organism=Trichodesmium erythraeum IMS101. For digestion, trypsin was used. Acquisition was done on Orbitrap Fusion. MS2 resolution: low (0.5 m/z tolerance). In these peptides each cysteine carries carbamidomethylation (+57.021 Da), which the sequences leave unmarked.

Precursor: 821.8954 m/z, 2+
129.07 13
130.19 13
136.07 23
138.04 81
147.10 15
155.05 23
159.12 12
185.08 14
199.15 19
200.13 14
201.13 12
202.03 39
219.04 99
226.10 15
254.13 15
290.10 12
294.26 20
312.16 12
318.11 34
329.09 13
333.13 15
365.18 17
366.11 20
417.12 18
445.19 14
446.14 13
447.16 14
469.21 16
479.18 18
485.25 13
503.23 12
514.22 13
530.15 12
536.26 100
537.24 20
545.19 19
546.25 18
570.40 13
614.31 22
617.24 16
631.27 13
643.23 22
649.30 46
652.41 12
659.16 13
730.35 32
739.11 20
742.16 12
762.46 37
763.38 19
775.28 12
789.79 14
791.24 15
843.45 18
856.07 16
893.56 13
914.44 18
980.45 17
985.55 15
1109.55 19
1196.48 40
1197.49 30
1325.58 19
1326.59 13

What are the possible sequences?
1. AM(ox)VESESMLLGNAFK (secure)

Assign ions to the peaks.
y1+ at 147.10; y2+ at 294.26; y3+ at 365.18; y4+ at 479.18; y5+ at 536.26; y6+ at 649.30; y7+ at 762.46; y8+ at 893.56; y9+ at 980.45; y10+ at 1109.55; y11+ at 1196.48; y12+ at 1325.58; b2+ at 219.04; b3+ at 318.11; b4+ at 447.16; y1-H2O+ at 129.07; y6-H2O+ at 631.27; a3+ at 290.10; y5+ 13C at 537.24; y7+ 13C at 763.38; y11+ 13C at 1197.49; y12+ 13C at 1326.59